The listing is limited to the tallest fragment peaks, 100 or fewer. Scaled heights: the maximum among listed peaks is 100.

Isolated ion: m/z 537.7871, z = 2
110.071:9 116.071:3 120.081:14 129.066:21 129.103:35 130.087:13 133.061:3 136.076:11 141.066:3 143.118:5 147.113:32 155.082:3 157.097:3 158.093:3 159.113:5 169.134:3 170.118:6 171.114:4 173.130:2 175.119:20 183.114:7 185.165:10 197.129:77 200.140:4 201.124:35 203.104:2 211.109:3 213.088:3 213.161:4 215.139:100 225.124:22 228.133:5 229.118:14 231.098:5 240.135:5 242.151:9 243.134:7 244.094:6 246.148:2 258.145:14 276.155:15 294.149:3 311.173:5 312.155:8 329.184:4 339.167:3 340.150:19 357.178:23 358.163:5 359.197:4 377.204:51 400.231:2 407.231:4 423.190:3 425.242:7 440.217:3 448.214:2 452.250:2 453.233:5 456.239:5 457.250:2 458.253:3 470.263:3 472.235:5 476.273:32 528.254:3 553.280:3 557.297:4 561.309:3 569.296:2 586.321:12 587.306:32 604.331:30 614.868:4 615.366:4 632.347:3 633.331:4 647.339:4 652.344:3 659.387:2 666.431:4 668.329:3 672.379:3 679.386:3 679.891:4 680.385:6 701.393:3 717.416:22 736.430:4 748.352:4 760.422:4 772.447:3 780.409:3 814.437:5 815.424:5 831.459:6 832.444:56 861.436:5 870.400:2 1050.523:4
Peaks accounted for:
* 129.103 = y1-H2O+
* 130.087 = y1-NH3+
* 147.113 = y1+
* 173.130 = VT-CO internal
* 183.114 = VT-H2O internal
* 200.140 = QV-CO internal
* 201.124 = VT internal
* 203.104 = TE-CO internal
* 213.088 = TE-H2O internal
* 215.139 = a2+
* 225.124 = b2-H2O+
* 228.133 = QV internal
* 229.118 = ID internal
* 231.098 = TE internal
* 242.151 = LQ internal
* 243.134 = b2+
* 258.145 = y2-H2O+
* 276.155 = y2+
* 311.173 = QVT-H2O internal
* 329.184 = QVT internal
* 340.150 = b3-H2O+
* 357.178 = DLQ internal
* 358.163 = b3+
* 359.197 = y3-H2O+
* 377.204 = y3+
* 453.233 = b4-H2O+
* 470.263 = IDLQ internal
* 476.273 = y4+
* 586.321 = y5-H2O+
* 587.306 = y5-NH3+
* 604.331 = y5+
* 717.416 = y6+
* 814.437 = y7-H2O+
* 815.424 = y7-NH3+
* 832.444 = y7+
Ranked matches: {"EIDLQVTEK": "almost certain, 99%"}
Chemical formula: C46H79N11O18
Calculated mass: 1073.5605 Da
Precursor mass error: -0.8 ppm
Bond coverage: 7 of 8
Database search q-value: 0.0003
Stretches of unproven order: E1-I2

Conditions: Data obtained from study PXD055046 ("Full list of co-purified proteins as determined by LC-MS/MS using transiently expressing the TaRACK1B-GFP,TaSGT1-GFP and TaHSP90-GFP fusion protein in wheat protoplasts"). Sample from Triticum aestivum. Peptides were generated by digestion with trypsin. Peptide fragmentation: HCD.